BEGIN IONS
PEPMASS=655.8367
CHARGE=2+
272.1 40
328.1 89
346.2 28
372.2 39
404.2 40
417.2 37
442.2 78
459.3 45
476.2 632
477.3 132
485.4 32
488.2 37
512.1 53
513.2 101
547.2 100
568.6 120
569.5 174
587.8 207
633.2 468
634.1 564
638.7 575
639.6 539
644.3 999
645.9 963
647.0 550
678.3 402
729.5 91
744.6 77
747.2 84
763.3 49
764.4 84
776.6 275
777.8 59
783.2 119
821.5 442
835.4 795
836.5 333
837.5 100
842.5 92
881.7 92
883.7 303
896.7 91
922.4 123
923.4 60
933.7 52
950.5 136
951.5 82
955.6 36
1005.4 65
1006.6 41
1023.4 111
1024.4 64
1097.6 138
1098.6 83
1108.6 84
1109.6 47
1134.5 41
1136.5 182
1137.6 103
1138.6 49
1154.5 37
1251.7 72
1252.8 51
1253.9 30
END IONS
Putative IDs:
1) [Carbamidomethyl]-RFDAMPFTLR (0.60)
Identified fragments: 372.2 y3-NH3; 459.3 b3-NH3; 476.2 b3; 477.3 b3 13C; 547.2 b4; 633.2 y5; 678.3 b5; 764.4 y6; 835.4 y7; 836.5 y7 13C; 922.4 b7; 923.4 b7 13C; 950.5 y8; 951.5 y8 13C; 1005.4 b8-H2O; 1023.4 b8; 1024.4 b8 13C; 1097.6 y9; 1098.6 y9 13C; 1136.5 b9; 1137.6 b9 13C

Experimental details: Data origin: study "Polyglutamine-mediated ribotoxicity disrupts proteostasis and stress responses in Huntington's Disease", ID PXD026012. The study's record names Homo sapiens and Mus musculus. The study asks how polyglutamine-expanded huntingtin disrupts translation, leading to ribosome pausing, collisions and eIF5A depletion in Huntington's disease models. Proteomics was done on isolated polysomes, including RNase-digested polysomes, and on detergent-resistant aggregate fractions from HD mouse brain and cultured cells. Conditions of this sample: method: CID, ion trap MS/MS peak list (MaxQuant). Digestion of the proteins employed trypsin. Expect fragment mass errors of up to 0.5 m/z.